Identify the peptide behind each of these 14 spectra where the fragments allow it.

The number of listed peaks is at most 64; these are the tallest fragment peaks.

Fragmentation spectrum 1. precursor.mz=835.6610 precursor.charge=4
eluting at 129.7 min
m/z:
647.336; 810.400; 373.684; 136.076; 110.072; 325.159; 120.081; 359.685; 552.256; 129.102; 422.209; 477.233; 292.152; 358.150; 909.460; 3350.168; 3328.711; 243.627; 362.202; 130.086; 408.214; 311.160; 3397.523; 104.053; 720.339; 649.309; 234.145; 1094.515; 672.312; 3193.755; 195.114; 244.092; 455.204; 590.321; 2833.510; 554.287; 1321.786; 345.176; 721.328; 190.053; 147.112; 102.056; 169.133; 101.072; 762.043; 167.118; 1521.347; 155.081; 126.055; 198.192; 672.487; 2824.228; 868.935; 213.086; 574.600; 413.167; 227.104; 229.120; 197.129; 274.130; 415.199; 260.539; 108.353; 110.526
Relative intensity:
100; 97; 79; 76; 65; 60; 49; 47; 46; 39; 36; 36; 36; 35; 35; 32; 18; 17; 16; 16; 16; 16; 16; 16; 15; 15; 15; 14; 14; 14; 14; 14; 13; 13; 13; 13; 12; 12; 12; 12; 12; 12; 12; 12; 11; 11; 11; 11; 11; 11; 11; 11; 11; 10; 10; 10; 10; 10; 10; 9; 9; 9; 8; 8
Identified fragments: 147.112 y1, 234.145 y2, 362.202 y3, 477.233 y4, 590.321 y5, 647.336 y6, 810.400 y7, 909.460 y8, 358.150 b3, 455.204 b4, 552.256 b5, 649.309 b6, 325.159 b6(2+), 373.684 b7(2+), 422.209 b8(2+), 129.102 y1-H2O, 130.086 y1-NH3, 345.176 y3-NH3, 1094.515 y20-H2O(2+), 155.081 internal-GP, 167.118 internal-PP-CO, 169.133 internal-PV-CO, 195.114 internal-PP, 197.129 internal-PV, 227.104 internal-PE, 229.120 internal-LD, 244.092 internal-DQ, 101.072 immonium Q, 102.056 immonium E, 104.053 immonium M, 110.072 immonium H, 136.076 immonium Y
Interpretation: YGHPPPPPPPPEYGPHADSPVLMVYGLDQSK (90%)
Precursor mass error: +2.4 ppm; Source protein: Heterogeneous nuclear ribonucleoprotein L (HNRNPL, P14866); Measured neutral mass: 3338.615 Da

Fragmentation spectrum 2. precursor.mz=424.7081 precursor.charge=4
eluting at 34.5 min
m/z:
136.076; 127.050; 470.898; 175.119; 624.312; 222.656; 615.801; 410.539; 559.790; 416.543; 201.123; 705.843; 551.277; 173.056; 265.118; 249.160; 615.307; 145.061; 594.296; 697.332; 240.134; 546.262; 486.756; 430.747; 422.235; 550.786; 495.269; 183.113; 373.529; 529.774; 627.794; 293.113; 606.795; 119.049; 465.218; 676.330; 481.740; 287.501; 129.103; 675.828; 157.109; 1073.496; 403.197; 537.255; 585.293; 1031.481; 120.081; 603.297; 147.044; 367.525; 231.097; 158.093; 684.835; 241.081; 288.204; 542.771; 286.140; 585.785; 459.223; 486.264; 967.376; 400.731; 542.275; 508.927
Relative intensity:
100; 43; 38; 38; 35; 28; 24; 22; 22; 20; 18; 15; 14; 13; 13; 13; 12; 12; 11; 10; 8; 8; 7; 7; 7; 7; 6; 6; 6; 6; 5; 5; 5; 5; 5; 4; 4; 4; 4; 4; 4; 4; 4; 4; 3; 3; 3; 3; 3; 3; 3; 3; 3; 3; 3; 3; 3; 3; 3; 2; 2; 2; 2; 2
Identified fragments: 175.119 y1, 222.656 y3(2+), 430.747 y6(2+), 287.501 y6(3+), 495.269 y7(2+), 559.790 y8(2+), 373.529 y8(3+), 624.312 y9(2+), 416.543 y9(3+), 705.843 y10(2+), 470.898 y10(3+), 173.056 b2, 286.140 b3, 967.376 b8, 157.109 y1-H2O, 158.093 y1-NH3, 422.235 y6-NH3(2+), 486.264 y7-H2O(2+), 486.756 y7-NH3(2+), 550.786 y8-H2O(2+), 551.277 y8-NH3(2+), 615.307 y9-H2O(2+), 615.801 y9-NH3(2+), 697.332 y10-NH3(2+), 145.061 a2, 265.118 internal-YE-CO, 293.113 internal-YE, 136.076 immonium Y
Interpretation: GDLYEEEMRELRR (99%)
Precursor mass error: -0.8 ppm; Source protein: Vimentin (VIM, P08670); Measured neutral mass: 1694.803 Da

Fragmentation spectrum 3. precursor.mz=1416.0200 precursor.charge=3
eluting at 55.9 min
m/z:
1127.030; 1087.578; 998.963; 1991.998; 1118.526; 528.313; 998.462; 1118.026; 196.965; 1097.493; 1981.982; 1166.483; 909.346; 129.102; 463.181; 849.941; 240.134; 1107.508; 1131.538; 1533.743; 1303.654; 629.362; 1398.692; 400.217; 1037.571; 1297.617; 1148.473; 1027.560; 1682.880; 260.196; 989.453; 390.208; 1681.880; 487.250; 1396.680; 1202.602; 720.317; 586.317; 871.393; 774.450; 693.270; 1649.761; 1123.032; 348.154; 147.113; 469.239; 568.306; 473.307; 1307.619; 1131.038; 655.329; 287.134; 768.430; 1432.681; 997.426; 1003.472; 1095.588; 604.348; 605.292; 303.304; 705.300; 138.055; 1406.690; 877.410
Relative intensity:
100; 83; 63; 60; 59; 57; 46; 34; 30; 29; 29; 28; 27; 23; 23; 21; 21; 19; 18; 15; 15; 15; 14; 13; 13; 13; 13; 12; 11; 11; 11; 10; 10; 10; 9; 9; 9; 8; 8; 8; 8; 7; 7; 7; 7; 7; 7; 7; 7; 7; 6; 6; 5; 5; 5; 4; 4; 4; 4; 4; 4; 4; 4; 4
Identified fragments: 147.113 y1, 260.196 y2, 473.307 y4, 604.348 y5, 774.450 y7, 1087.578 y10, 1202.602 y11, 1303.654 y12, 1533.743 y14, 998.462 y18(2+), 1127.030 y20(2+), 129.102 y1-H2O, 487.250 y9-NH3(2+), 989.453 y18-H2O(2+), 1118.026 y20-H2O(2+), 1118.526 y20-NH3(2+), 348.154 internal-PSY, 463.181 internal-PSYD, 693.270 internal-PSYDTE, 998.963 y18(2+)+i
Interpretation: RWDYLTQVEKEC[+57.0215]KEKEKPSYDTETDPSEGLMNVLK (90%)
Precursor mass error: +3.2 ppm; Source protein: Calcyclin-binding protein (CACYBP, Q9HB71); Measured neutral mass: 4245.038 Da

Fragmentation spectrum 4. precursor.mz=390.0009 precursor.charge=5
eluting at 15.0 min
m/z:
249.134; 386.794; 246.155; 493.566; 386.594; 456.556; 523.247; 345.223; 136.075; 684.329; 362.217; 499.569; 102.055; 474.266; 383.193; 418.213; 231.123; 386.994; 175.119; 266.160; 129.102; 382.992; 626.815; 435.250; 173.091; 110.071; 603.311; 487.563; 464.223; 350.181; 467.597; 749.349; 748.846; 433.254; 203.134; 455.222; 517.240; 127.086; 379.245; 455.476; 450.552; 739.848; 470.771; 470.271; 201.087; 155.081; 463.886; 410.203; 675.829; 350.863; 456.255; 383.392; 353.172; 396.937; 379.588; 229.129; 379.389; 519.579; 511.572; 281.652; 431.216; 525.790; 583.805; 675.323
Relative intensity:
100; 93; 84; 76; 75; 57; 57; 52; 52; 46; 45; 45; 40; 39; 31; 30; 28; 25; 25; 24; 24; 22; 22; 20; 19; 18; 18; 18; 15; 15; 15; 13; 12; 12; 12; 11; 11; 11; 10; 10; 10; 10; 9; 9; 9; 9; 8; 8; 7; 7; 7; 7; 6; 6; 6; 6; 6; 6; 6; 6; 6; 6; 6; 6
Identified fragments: 175.119 y1, 246.155 y2, 345.223 y3, 474.266 y4, 603.311 y5, 525.790 y8(2+), 350.863 y8(3+), 626.815 y10(2+), 418.213 y10(3+), 684.329 y11(2+), 456.556 y11(3+), 748.846 y12(2+), 499.569 y12(3+), 523.247 y13(3+), 266.160 b2, 379.245 b3, 127.086 b3(3+), 229.129 y2-NH3, 456.255 y4-H2O, 749.349 y6-NH3, 675.323 y11-H2O(2+), 739.848 y12-H2O(2+), 249.134 b2-NH3, 362.217 b3-NH3, 433.254 b4-NH3, 281.652 b5-NH3(2+), 386.594 precursor-NH3(5+), 173.091 internal-AE-CO, 201.087 internal-AE, 102.055 immonium E, 110.071 immonium H, 136.075 immonium Y, 386.794 precursor-NH3(5+)+i, 386.994 precursor-NH3(5+)+2i, 675.829 y11-H2O(2+)+i
Interpretation: KHIAEDSDRKYEEVAR (99%)
Precursor mass error: +1.4 ppm; Source protein: Tropomyosin beta chain (TPM2, P07951); Measured neutral mass: 1944.968 Da

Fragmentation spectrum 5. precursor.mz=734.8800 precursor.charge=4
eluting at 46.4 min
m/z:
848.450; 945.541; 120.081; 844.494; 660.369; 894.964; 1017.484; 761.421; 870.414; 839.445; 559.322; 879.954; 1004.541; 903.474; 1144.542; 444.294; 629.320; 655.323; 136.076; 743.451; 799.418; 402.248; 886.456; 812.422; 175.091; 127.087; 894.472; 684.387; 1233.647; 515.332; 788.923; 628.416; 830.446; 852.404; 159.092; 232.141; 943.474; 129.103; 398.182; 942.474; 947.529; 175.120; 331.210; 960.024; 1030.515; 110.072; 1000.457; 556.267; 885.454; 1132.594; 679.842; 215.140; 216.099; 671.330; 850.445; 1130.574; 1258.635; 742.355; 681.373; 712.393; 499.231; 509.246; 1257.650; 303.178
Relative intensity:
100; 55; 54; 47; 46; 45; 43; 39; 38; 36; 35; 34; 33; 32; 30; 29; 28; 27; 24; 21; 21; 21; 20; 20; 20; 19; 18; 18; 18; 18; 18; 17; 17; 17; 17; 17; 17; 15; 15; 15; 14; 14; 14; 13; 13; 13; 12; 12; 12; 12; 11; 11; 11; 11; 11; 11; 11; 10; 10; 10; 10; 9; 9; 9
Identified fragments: 175.120 y1, 232.141 y2, 331.210 y3, 444.294 y4, 559.322 y5, 660.369 y6, 761.421 y7, 848.450 y8, 1004.541 y10, 1132.594 y11, 1233.647 y12, 839.445 y15(2+), 830.446 y8-H2O, 894.964 y16-H2O(2+), 1130.574 b19-NH3(2+), 136.076 immonium Y
Interpretation: [+42.0106]-EVKQAGRYREC[+57.0215]KRTQGVSTTDLVGR (90%)
Precursor mass error: -4.7 ppm; Source protein: Ethanolamine-phosphate cytidylyltransferase (PCYT2, Q99447); Measured neutral mass: 2935.491 Da

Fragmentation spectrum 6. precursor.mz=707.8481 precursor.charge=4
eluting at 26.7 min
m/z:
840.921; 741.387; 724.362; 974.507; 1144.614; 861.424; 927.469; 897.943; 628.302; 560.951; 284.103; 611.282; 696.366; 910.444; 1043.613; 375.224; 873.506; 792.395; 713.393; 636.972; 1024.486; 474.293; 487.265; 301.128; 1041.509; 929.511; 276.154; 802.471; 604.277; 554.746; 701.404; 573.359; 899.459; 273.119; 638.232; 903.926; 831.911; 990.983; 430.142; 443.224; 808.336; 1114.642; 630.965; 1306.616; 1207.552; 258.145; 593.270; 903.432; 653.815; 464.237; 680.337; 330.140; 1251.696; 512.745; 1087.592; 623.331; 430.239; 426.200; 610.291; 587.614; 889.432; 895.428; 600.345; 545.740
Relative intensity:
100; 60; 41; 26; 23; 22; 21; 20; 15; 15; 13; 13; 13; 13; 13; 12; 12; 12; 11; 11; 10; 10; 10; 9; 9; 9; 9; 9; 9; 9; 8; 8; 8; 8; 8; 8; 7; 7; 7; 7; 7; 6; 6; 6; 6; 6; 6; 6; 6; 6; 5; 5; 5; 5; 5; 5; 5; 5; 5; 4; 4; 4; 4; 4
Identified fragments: 276.154 y2, 375.224 y3, 474.293 y4, 573.359 y5, 802.471 y7, 873.506 y8, 1043.613 y10, 1114.642 y11, 1251.696 y12, 792.395 y15(2+), 840.921 y16(2+), 560.951 y16(3+), 897.943 y17(2+), 990.983 y18(2+), 258.145 y2-H2O, 831.911 y16-H2O(2+), 889.432 y17-NH3(2+), 430.142 internal-PGC[+57.0215]D, 638.232 internal-PGC[+57.0215]DHA
Interpretation: [+43.0058]-M[+15.9949]RGETTLWNPGC[+57.0215]DHAGIATQVVVEK (90%)
Precursor mass error: +8.9 ppm; Source protein: Valine--tRNA ligase (VARS1, P26640); Measured neutral mass: 2827.363 Da

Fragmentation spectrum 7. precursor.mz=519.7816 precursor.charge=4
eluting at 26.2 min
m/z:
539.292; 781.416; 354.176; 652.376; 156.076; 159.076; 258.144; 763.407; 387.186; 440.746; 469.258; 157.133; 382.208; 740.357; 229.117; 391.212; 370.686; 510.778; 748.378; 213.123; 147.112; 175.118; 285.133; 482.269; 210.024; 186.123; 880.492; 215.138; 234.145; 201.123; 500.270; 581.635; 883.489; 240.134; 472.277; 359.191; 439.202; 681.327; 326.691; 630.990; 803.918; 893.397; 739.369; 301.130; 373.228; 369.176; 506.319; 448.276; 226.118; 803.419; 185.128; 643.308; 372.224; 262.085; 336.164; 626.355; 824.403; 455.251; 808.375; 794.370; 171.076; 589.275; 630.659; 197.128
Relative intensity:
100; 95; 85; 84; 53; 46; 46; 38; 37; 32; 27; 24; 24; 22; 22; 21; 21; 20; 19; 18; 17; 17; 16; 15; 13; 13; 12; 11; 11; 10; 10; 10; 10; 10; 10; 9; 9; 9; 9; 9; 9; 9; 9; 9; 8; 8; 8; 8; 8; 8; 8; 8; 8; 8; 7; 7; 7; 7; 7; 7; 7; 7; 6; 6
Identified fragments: 156.076 y1, 354.176 y3, 482.269 y4, 539.292 y5, 652.376 y6, 326.691 y6(2+), 781.416 y7, 391.212 y7(2+), 880.492 y8, 440.746 y8(2+), 469.258 y9(2+), 336.164 y3-H2O, 763.407 y7-H2O, 382.208 y7-H2O(2+), 510.778 b10-H2O(2+), 159.076 internal-TG, 186.123 internal-GK, 201.123 internal-LS, 229.117 internal-VE, 240.134 internal-GLS-H2O, 258.144 internal-GLS, 387.186 internal-TGVE
Interpretation: [+43.0058]-VKAEGPGLSRTGVELGKPTH (90%)
Precursor mass error: -7.2 ppm; Source protein: Filamin-A (FLNA, P21333); Measured neutral mass: 2075.097 Da

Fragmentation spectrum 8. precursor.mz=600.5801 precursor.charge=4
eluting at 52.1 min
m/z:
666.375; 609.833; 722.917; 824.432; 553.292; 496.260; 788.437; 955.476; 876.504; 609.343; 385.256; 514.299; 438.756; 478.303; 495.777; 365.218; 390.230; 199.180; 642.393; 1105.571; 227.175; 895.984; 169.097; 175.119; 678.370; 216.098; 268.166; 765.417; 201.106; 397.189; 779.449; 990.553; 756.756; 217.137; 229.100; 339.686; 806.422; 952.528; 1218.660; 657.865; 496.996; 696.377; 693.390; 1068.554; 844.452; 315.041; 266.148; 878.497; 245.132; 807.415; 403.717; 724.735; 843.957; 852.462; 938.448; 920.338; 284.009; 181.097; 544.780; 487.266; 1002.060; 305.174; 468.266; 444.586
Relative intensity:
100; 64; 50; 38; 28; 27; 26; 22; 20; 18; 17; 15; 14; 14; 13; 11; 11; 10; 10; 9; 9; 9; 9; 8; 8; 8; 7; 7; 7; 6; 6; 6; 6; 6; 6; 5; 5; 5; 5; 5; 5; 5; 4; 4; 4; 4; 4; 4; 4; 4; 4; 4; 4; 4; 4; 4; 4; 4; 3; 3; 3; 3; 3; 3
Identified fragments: 175.119 y1, 385.256 y3, 514.299 y4, 642.393 y5, 779.449 y6, 390.230 y6(2+), 876.504 y7, 438.756 y7(2+), 990.553 y8, 495.777 y8(2+), 1105.571 y9, 553.292 y9(2+), 1218.660 y10, 609.833 y10(2+), 666.375 y11(2+), 444.586 y11(3+), 722.917 y12(2+), 788.437 y13(2+), 852.462 y14(2+), 895.984 y15(2+), 952.528 y16(2+), 1002.060 y17(2+), 756.756 y20(3+), 229.100 b2, 397.189 b4, 496.260 b5, 609.343 b6, 696.377 b7, 824.432 b8, 955.476 b9, 1068.554 b10, 487.266 y8-NH3(2+), 544.780 y9-NH3(2+), 657.865 y11-NH3(2+), 843.957 y14-NH3(2+), 678.370 b7-H2O, 806.422 b8-H2O, 938.448 b9-NH3, 201.106 a2, 468.266 a5, 169.097 internal-PA, 199.180 internal-LL-CO, 216.098 internal-SQ, 217.137 internal-ML-CO, 227.175 internal-LL, 245.132 internal-ML, 266.148 internal-PPA, 268.166 internal-PAV, 365.218 internal-PPAV, 478.303 internal-PPAVI, 844.452 y14-NH3(2+)+i
Interpretation: MPPAVISQMLLLDNPHKEPIR (99%)
Precursor mass error: +2.0 ppm; Source protein: ADP-ribosylation factor-binding protein GGA2 (GGA2, Q9UJY4); Measured neutral mass: 2398.291 Da

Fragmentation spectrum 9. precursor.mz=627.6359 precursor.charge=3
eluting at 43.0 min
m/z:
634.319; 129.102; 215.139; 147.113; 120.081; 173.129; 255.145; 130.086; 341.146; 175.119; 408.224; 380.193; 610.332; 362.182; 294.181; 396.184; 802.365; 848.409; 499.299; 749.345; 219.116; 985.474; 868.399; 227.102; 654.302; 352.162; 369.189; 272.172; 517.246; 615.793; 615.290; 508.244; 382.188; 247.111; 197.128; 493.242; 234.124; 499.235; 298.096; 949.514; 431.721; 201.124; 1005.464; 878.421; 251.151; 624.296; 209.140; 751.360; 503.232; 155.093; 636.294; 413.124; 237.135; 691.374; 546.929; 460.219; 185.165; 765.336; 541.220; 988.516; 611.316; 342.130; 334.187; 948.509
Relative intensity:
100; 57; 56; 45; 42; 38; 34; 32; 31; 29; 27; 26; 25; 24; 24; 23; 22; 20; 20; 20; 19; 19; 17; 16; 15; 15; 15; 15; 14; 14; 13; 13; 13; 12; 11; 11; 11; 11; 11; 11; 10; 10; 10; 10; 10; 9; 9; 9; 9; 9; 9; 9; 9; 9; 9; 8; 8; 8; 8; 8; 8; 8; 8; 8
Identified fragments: 147.113 y1, 294.181 y2, 408.224 y3, 634.319 y5, 749.345 y6, 848.409 y7, 985.474 y8, 493.242 y8(2+), 751.360 y12(2+), 546.929 y13(3+), 380.193 b3, 517.246 b8(2+), 624.296 b10(2+), 129.102 y1-H2O, 130.086 y1-NH3, 362.182 b3-H2O, 765.336 b6-H2O, 878.421 b7-H2O, 508.244 b8-H2O(2+), 615.290 b10-H2O(2+), 215.139 a2, 209.140 internal-HV-CO, 227.102 internal-PE, 237.135 internal-HV, 251.151 internal-LH, 298.096 internal-HC[+57.0215], 341.146 internal-PEN, 342.130 internal-DPE, 352.162 internal-HVD, 413.124 internal-HC[+57.0215]D, 541.220 internal-HC[+57.0215]DK, 120.081 immonium F, 615.793 b10-H2O(2+)+i
Interpretation: ELHC[+57.0215]DKLHVDPENFK (99%)
Precursor mass error: -1.5 ppm; Measured neutral mass: 1879.886 Da

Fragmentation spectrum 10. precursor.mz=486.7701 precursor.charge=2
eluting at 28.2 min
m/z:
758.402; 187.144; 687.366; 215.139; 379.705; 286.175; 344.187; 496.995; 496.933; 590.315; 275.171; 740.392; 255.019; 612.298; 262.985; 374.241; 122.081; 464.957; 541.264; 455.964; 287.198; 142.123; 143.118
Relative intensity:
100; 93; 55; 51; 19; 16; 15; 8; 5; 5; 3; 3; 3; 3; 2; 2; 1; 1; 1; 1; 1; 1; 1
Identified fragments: 275.171 y2, 374.241 y3, 590.315 y5, 687.366 y6, 344.187 y6(2+), 758.402 y7, 379.705 y7(2+), 215.139 b2, 286.175 b3, 740.392 y7-H2O, 187.144 a2, 541.264 internal-PSEVQ
Interpretation: TIAPSEVQK (99%)
Precursor mass error: -3.2 ppm; Source protein: Liprin-beta-1 (PPFIBP1, Q86W92); Measured neutral mass: 971.526 Da

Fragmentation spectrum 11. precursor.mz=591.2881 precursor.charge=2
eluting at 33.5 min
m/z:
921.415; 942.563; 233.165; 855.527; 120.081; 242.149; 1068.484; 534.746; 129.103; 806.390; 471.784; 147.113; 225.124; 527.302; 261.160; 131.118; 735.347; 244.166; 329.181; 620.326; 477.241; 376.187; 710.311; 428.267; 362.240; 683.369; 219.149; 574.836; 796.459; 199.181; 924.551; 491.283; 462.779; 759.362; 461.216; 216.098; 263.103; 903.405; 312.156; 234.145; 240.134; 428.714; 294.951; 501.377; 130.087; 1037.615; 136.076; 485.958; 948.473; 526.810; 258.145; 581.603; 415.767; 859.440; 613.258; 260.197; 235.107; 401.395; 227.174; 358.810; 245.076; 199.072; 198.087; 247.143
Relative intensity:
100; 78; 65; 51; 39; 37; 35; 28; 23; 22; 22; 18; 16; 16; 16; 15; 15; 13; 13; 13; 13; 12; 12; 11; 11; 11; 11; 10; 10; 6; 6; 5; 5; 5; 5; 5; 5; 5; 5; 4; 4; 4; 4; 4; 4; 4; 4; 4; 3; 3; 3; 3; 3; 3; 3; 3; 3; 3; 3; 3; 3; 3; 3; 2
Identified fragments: 147.113 y1, 234.145 y2, 362.240 y3, 491.283 y4, 620.326 y5, 735.347 y6, 806.390 y7, 921.415 y8, 461.216 y8(2+), 1068.484 y9, 534.746 y9(2+), 261.160 b2, 376.187 b3, 129.103 y1-H2O, 130.087 y1-NH3, 903.405 y8-H2O, 233.165 a2, 235.107 internal-FD-CO, 240.134 internal-EK-H2O, 245.076 internal-DE, 258.145 internal-EK, 263.103 internal-FD, 120.081 immonium F
Interpretation: IFDADEEKSK (99%)
Precursor mass error: +0.4 ppm; Source protein: ADP-ribosylation factor-binding protein GGA2 (GGA2, Q9UJY4); Measured neutral mass: 1180.562 Da

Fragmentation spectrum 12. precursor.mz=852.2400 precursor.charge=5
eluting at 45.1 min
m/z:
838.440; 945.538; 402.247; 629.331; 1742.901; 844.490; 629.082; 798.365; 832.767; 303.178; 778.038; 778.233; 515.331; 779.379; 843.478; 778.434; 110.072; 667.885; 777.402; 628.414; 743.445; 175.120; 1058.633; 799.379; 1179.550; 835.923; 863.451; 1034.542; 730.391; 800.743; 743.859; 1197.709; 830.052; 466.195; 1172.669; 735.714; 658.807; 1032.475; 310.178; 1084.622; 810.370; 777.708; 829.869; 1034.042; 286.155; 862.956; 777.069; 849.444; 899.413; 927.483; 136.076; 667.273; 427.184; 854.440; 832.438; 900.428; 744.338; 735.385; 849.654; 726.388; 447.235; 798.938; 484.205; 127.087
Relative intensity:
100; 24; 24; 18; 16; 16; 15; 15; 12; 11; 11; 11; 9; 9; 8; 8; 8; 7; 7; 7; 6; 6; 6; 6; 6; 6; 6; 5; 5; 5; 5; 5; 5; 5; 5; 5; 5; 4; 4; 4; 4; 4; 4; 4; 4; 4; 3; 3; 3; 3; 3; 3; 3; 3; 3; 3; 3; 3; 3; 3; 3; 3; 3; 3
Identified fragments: 175.120 y1, 303.178 y2, 402.247 y3, 515.331 y4, 628.414 y5, 743.445 y6, 844.490 y7, 945.538 y8, 1058.633 y9, 1172.669 y10, 854.440 b8, 744.338 b13(2+), 286.155 y2-NH3, 1742.901 y16-NH3, 136.076 immonium Y
Interpretation: IIPDRDGSDPYQ[+0.9840]EPKRRGIFRQIDSGSNLTTDLIVQR (40%); alternatively IIPDRDGSDPYQEPKRRGIFRQIDSGSNLTTDLIVQR selected as M+1 (30%); alternatively IIPDRDGSDPYQEPKRRGIFRQ[+0.9840]IDSGSNLTTDLIVQR (15%); alternatively other (15%)
Source protein: Ethanolamine-phosphate cytidylyltransferase (PCYT2, Q99447); Measured neutral mass: 4256.164 Da

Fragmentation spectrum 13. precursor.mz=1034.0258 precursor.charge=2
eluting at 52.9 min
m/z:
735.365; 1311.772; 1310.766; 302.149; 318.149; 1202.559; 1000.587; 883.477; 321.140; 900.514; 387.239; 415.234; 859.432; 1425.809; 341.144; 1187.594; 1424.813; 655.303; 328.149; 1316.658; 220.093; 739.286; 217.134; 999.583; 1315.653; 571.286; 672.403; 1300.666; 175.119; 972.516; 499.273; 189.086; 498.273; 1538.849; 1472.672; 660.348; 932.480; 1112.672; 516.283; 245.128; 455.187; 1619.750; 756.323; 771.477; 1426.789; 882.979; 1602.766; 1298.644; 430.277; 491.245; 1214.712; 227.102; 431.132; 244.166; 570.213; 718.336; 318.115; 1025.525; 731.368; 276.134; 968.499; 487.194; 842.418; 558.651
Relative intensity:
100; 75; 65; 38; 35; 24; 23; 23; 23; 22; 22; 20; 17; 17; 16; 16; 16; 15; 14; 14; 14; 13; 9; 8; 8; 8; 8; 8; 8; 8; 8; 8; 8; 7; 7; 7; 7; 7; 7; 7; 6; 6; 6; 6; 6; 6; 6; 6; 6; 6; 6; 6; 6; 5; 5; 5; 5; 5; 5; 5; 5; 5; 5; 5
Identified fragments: 175.119 y1, 430.277 y4, 672.403 y6, 771.477 y7, 900.514 y8, 999.583 y9, 1112.672 y10, 1310.766 y12, 1424.813 y13, 1538.849 y14, 882.979 y16(2+), 756.323 b7, 739.286 b7-NH3, 341.144 internal-PEN, 455.187 internal-PENN, 883.477 y16(2+)+i, 1000.587 y9+i, 1311.772 y12+i, 1425.809 y13+i
Interpretation: SVDPENNPTLVEVLEGVVR selected as M+1 (85%); alternatively other (15%)
Source protein: Transportin-3 (TNPO3, Q9Y5L0); Measured neutral mass: 2066.037 Da (M+1 peak)

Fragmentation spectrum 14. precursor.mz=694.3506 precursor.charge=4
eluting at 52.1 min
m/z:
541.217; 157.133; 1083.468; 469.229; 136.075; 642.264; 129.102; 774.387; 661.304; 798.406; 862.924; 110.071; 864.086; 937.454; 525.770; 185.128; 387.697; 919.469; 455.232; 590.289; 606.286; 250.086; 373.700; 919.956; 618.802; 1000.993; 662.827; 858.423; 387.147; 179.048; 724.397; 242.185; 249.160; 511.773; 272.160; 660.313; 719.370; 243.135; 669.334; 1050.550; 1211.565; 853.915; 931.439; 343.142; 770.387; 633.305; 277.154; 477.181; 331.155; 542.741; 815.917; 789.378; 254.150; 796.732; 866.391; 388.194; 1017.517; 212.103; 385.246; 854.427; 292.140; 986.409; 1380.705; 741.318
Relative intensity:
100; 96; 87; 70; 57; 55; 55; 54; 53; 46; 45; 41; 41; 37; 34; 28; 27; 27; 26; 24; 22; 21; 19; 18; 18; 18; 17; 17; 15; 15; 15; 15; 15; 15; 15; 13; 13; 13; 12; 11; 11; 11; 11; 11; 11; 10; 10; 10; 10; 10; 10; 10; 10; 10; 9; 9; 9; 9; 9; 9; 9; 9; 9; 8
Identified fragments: 179.048 y1, 250.086 y2, 387.147 y3, 541.217 y5, 642.264 y6, 986.409 y9, 1083.468 y10, 1211.565 y11, 606.286 y11(2+), 662.827 y12(2+), 719.370 y13(2+), 798.406 y15(2+), 862.924 y16(2+), 919.469 y17(2+), 1000.993 y18(2+), 796.732 y21(3+), 864.086 y23(3+), 185.128 b2, 272.160 b3, 661.304 b6, 331.155 b6(2+), 774.387 b7, 387.697 b7(2+), 937.454 b8, 469.229 b8(2+), 525.770 b9(2+), 590.289 b10(2+), 618.802 b11(2+), 669.334 b12(2+), 1017.517 b18(2+), 853.915 y16-H2O(2+), 254.150 b3-H2O, 660.313 b12-H2O(2+), 157.133 a2, 633.305 a6, 212.103 internal-PN, 242.185 internal-LK, 243.135 internal-LE, 249.160 internal-IY-CO, 277.154 internal-IY, 292.140 internal-PGH, 343.142 internal-PNM, 385.246 internal-GTLL, 477.181 internal-SDHH, 110.071 immonium H, 136.075 immonium Y
Interpretation: ALSDHHIYLEGTLLKPNMVTPGHAC[+57.0215] (99%)
Precursor mass error: +1.9 ppm; Source protein: Fructose-bisphosphate aldolase A (ALDOA, P04075); Measured neutral mass: 2773.373 Da

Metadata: Species: Homo sapiens. Fragmentation was carried out by HCD.